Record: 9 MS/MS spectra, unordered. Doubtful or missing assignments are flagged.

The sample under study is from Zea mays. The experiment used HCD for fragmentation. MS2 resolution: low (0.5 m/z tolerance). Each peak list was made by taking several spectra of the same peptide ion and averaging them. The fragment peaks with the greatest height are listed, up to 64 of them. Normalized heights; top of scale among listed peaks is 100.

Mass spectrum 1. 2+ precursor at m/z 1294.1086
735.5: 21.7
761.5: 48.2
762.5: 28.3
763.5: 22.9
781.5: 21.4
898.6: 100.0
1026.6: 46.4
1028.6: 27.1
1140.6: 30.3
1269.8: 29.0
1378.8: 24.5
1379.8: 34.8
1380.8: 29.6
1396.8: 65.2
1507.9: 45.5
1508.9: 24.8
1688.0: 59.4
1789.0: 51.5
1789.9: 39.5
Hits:
1. DFSSSQFTYQQELQHLESWVK (prob. 0.90)
PTMs: none
Elemental formula: C117H167N29O38
Intensity explained: 73%
Protein: Acyclic sesquiterpene synthase (TPS1, Q84ZW8)
Residues whose order the peaks leave open: D1-F7, Y9-Q10, Q11-L13, L16-K21
Fragment annotation:
| m/z | ion |
|---|---|
| 761.5 | y(6) |
| 898.6 | y(7) |
| 1026.6 | y(8) |
| 1396.8 | y(11) |
| 1688.0 | y(13) |
| 1789.0 | y(14) |
| 1378.8 | y(11)-H2O |
| 1379.8 | y(11)-NH3 |
| 781.5 | b(7)-H2O |
| 762.5 | y(6) 13C |
| 1380.8 | y(11)-NH3 13C |
| 1789.9 | y(14) 13C |

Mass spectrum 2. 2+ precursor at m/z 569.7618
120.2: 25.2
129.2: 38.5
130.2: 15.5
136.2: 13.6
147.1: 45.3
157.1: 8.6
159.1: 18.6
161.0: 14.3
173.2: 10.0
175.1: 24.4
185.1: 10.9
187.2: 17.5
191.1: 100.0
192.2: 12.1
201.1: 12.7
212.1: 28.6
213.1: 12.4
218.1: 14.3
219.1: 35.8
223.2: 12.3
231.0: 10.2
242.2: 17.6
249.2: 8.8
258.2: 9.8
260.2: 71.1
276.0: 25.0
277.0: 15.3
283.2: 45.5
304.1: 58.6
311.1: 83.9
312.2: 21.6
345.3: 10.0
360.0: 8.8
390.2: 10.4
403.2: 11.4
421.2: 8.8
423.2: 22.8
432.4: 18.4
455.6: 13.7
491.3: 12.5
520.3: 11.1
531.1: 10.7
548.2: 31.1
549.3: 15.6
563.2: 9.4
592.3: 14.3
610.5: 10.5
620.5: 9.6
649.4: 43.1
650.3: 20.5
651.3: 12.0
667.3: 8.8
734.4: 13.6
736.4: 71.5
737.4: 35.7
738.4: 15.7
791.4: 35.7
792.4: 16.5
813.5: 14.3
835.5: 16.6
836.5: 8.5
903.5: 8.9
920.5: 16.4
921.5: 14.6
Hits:
1. AFEGWGTNEK (prob. 0.99)
PTMs: none
Elemental formula: C51H71N13O17
Intensity explained: 31%
Residues whose order the peaks leave open: A1-F2
Fragment annotation:
| m/z | ion |
|---|---|
| 147.1 | y(1) |
| 276.0 | y(2) |
| 390.2 | y(3) |
| 491.3 | y(4) |
| 548.2 | y(5) |
| 734.4 | y(6) |
| 791.4 | y(7) |
| 920.5 | y(8) |
| 219.1 | b(2) |
| 129.2 | y(1)-H2O |
| 201.1 | b(2)-H2O |
| 191.1 | a(2) |
| 120.2 | imm. F |
| 159.1 | imm. W |
| 792.4 | y(7) 13C |

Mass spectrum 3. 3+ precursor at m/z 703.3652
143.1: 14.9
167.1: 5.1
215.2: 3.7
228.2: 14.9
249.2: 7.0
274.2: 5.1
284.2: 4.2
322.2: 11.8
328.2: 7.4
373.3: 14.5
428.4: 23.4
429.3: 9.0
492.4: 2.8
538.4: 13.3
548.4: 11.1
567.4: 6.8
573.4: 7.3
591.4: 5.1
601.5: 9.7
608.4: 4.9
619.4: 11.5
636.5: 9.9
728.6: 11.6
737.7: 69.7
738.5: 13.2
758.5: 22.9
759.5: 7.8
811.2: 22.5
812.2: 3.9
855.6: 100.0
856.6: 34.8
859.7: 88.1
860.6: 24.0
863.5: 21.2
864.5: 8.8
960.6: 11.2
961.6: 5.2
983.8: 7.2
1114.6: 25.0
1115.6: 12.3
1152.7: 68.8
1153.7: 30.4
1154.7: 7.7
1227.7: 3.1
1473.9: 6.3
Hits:
1. AATFPFPSHPSLPPGLENTK (prob. 0.90)
PTMs: none
Elemental formula: C98H146N24O28
Intensity explained: 67%
Residues whose order the peaks leave open: T3-F4, P7-H9, P10-L12, P14-K20
Fragment annotation:
| m/z | ion |
|---|---|
| 758.5 | y(7) |
| 855.6 | y(8) |
| 428.4 | y(8)²⁺ |
| 1152.7 | y(11) |
| 1473.9 | y(14) |
| 737.7 | y(14)²⁺ |
| 492.4 | y(14)³⁺ |
| 811.2 | y(15)²⁺ |
| 859.7 | y(16)²⁺ |
| 573.4 | y(16)³⁺ |
| 983.8 | y(18)²⁺ |
| 143.1 | b(2) |
| 636.5 | y(12)-H2O²⁺ |
| 728.6 | y(14)-H2O²⁺ |
| 373.3 | b(4)-H2O |
| 759.5 | y(7) 13C |
| 856.6 | y(8) 13C |
| 1153.7 | y(11) 13C |

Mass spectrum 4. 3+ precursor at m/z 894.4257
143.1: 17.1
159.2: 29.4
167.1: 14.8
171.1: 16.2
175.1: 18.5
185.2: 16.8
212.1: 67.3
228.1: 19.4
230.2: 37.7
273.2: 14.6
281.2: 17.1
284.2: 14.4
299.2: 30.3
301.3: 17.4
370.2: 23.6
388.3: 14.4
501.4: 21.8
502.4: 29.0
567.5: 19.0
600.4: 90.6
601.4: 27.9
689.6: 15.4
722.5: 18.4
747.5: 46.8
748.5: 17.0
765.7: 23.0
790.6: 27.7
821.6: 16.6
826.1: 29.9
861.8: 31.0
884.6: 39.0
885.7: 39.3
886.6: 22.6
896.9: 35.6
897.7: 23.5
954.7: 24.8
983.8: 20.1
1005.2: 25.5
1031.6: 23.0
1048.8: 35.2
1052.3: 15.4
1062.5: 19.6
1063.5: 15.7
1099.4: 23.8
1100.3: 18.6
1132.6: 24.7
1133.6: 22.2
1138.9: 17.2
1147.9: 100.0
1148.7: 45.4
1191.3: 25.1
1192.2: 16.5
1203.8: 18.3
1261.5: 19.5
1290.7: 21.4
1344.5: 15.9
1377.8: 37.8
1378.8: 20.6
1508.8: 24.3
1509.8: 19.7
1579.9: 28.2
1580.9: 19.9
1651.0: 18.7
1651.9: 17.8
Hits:
1. ASAASPTSTDAAAAMSSATFHFPASAVR (prob. 0.99)
PTMs: none
Elemental formula: C114H177N33O40S
Intensity explained: 66%
Residues whose order the peaks leave open: A1-S2, T19-F20, P23-V27
Fragment annotation:
| m/z | ion |
|---|---|
| 175.1 | y(1) |
| 600.4 | y(6) |
| 747.5 | y(7) |
| 884.6 | y(8) |
| 1132.6 | y(10) |
| 1203.8 | y(11) |
| 1290.7 | y(12) |
| 1377.8 | y(13) |
| 689.6 | y(13)²⁺ |
| 1508.8 | y(14) |
| 1579.9 | y(15) |
| 790.6 | y(15)²⁺ |
| 861.8 | y(17)²⁺ |
| 896.9 | y(18)²⁺ |
| 954.7 | y(19)²⁺ |
| 1005.2 | y(20)²⁺ |
| 1048.8 | y(21)²⁺ |
| 1099.4 | y(22)²⁺ |
| 1147.9 | y(23)²⁺ |
| 765.7 | y(23)³⁺ |
| 1191.3 | y(24)²⁺ |
| 159.2 | b(2) |
| 230.2 | b(3) |
| 301.3 | b(4) |
| 388.3 | b(5) |
| 212.1 | b(3)-H2O |
| 370.2 | b(5)-H2O |
| 826.1 | b(19)²⁺ or y(16)²⁺ |
| 1031.6 | b(12) or y(9) |
| 1651.0 | y(16) or b(19) |
| 601.4 | y(6) 13C |
| 748.5 | y(7) 13C |
| 1133.6 | y(10) 13C |
| 1378.8 | y(13) 13C |
| 1509.8 | y(14) 13C |
| 1580.9 | y(15) 13C |

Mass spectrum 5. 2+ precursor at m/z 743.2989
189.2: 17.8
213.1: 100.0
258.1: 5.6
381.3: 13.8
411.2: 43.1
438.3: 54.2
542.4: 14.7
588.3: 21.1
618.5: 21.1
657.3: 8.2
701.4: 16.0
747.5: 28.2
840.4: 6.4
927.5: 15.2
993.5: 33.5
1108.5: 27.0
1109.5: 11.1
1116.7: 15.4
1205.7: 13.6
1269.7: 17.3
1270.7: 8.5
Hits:
1. ESPDMDELMGSM[+15.9949]K (prob. 0.85)
PTMs: oxidation on M12
Elemental formula: C58H96N14O25S3
Intensity explained: 36%
Residues whose order the peaks leave open: E1-S2, P3-M9, S11-K13
Fragment annotation:
| m/z | ion |
|---|---|
| 381.3 | y(3) |
| 438.3 | y(4) |
| 1269.7 | y(11) |
| 411.2 | b(4)-H2O |
| 542.4 | b(5)-H2O |
| 657.3 | b(6)-H2O |
| 189.2 | a(2) |
| 1270.7 | y(11) 13C |

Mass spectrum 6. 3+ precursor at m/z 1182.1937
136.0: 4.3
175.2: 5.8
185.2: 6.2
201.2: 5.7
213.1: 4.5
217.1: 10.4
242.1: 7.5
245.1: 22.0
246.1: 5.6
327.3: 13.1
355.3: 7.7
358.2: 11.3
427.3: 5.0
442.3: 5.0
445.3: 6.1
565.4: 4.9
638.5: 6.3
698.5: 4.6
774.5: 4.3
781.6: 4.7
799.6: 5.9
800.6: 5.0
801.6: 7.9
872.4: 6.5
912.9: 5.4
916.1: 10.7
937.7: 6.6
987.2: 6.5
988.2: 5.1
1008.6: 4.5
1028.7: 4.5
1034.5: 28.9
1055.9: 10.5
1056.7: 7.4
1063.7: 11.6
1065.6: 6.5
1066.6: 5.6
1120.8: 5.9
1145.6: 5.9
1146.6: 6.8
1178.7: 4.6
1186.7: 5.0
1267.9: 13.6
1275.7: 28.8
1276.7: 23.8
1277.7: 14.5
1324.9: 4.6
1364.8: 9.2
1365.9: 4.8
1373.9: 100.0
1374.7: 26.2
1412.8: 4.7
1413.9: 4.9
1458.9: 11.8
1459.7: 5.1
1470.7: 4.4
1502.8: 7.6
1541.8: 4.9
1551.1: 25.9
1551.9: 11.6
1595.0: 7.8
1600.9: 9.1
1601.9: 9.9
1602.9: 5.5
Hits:
1. DELSPSGLPDYMEHVSADGMHPLGSN[+0.9840]ELSMATR (prob. 0.99)
PTMs: deamidation on N26
Elemental formula: C148H230N40O55S3
Intensity explained: 49%
Residues whose order the peaks leave open: D1-E2, P5-S6, G7-L8, P9-D10, Y11-M12, H14-D18, G19-M20, H21-L28, S29-T32
Fragment annotation:
| m/z | ion |
|---|---|
| 175.2 | y(1) |
| 565.4 | y(5) |
| 1413.9 | y(13) |
| 1601.9 | y(15) |
| 801.6 | y(15)²⁺ |
| 1055.9 | y(20)²⁺ |
| 1120.8 | y(21)²⁺ |
| 1267.9 | y(23)²⁺ |
| 1373.9 | y(25)²⁺ |
| 1458.9 | y(27)²⁺ |
| 1551.1 | y(29)²⁺ |
| 1034.5 | y(29)³⁺ |
| 245.1 | b(2) |
| 358.2 | b(3) |
| 445.3 | b(4) |
| 799.6 | b(8) |
| 1364.8 | y(25)-H2O²⁺ |
| 1541.8 | y(29)-H2O²⁺ |
| 427.3 | b(4)-H2O |
| 781.6 | b(8)-H2O |
| 217.1 | a(2) |
| 136.0 | imm. Y |
| 1602.9 | y(15) 13C |

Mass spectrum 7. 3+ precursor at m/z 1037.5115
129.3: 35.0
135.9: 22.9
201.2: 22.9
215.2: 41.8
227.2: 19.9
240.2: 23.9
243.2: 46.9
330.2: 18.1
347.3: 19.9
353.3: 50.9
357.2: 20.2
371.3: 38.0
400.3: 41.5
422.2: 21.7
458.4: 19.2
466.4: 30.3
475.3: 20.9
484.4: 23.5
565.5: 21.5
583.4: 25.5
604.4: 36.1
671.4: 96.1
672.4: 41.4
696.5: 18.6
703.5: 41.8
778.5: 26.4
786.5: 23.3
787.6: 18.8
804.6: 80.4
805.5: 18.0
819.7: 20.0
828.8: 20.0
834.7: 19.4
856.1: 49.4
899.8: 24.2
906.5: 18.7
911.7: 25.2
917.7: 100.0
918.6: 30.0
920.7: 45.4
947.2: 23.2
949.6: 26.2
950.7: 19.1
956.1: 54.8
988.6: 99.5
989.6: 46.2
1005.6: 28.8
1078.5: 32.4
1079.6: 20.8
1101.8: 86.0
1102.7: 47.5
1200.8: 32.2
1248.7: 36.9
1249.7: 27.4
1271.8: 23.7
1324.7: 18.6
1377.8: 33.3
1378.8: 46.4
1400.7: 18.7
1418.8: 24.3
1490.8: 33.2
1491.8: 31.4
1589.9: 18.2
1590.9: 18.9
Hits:
1. EIIC[+57.0215]DSETGRQEYEEAVIAITVEQSLK (prob. 0.99)
PTMs: carbamidomethylation on C4
Elemental formula: C132H216N34O50S
Intensity explained: 50%
Residues whose order the peaks leave open: E1-I2, I3-E12, Y13-E14, S25-K27
Fragment annotation:
| m/z | ion |
|---|---|
| 347.3 | y(3) |
| 475.3 | y(4) |
| 604.4 | y(5) |
| 703.5 | y(6) |
| 804.6 | y(7) |
| 917.7 | y(8) |
| 988.6 | y(9) |
| 1101.8 | y(10) |
| 1200.8 | y(11) |
| 1271.8 | y(12) |
| 243.2 | b(2) |
| 1418.8 | b(12) |
| 856.1 | b(14)²⁺ |
| 920.7 | b(15)²⁺ |
| 956.1 | b(16)²⁺ |
| 458.4 | y(4)-NH3 |
| 786.5 | y(7)-H2O |
| 1400.7 | b(12)-H2O |
| 947.2 | b(16)-H2O²⁺ |
| 215.2 | a(2) |
| 911.7 | y(16)²⁺ or b(15)-H2O²⁺ |
| 1005.6 | b(9) or b(17)²⁺ |
| 805.5 | y(7) 13C |
| 918.6 | y(8) 13C |
| 989.6 | y(9) 13C |
| 1102.7 | y(10) 13C |

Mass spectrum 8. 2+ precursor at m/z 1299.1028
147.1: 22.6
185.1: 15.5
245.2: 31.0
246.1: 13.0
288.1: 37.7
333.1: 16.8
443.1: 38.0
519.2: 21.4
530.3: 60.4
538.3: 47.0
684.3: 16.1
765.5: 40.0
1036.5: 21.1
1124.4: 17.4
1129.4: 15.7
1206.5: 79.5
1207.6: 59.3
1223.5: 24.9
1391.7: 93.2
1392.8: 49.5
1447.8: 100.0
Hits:
1. APHVNFGENYYVPTDEPEFFPK (prob. 0.60)
Fragment annotation:
| m/z | ion |
|---|---|
| 147.1 | y(1) |
| 538.3 | y(4) |
| 1206.5 | y(10) |
| 519.2 | b(5) |
| 1129.4 | b(10) |
| 1391.7 | b(12) |
| 288.1 | b(3)-H2O |
| 1207.6 | y(10) 13C |
| 1392.8 | b(12) 13C |

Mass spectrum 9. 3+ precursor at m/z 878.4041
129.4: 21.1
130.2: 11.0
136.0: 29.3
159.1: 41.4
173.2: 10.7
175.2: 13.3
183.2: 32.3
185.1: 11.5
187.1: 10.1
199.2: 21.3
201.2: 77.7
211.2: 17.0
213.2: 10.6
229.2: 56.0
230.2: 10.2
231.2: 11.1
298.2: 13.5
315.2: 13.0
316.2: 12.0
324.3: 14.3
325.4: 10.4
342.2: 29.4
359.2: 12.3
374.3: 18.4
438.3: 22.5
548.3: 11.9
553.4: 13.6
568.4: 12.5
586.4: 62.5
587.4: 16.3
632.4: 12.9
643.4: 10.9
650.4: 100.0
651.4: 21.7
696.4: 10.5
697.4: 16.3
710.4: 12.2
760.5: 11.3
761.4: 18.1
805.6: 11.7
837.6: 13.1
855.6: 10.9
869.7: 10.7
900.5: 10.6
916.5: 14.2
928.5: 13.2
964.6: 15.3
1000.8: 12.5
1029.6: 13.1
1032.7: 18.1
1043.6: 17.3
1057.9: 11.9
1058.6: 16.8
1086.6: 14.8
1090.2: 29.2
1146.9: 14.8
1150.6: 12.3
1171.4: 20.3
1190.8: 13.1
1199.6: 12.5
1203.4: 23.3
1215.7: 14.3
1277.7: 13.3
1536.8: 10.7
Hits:
1. EVLIDGWFHTGDIGEWQPDGSM[+15.9949]K (prob. 0.99)
PTMs: oxidation on M22
Elemental formula: C118H169N29O38S
Intensity explained: 44%
Residues whose order the peaks leave open: E1-V2, I4-F8, T10-I13, G14-E15, G20-K23
Fragment annotation:
| m/z | ion |
|---|---|
| 438.3 | y(4) |
| 553.4 | y(5) |
| 650.4 | y(6) |
| 964.6 | y(8) |
| 1150.6 | y(10) |
| 1536.8 | y(14) |
| 837.6 | y(15)²⁺ |
| 1146.9 | y(20)²⁺ |
| 1203.4 | y(21)²⁺ |
| 229.2 | b(2) |
| 342.2 | b(3) |
| 928.5 | b(16)²⁺ |
| 761.4 | y(7)-NH3 |
| 211.2 | b(2)-H2O |
| 324.3 | b(3)-H2O |
| 201.2 | a(2) |
| 632.4 | y(11)²⁺ or y(6)-H2O |
| 1032.7 | y(18)²⁺ or b(18)-NH3²⁺ |
| 159.1 | imm. W |
| 651.4 | y(6) 13C |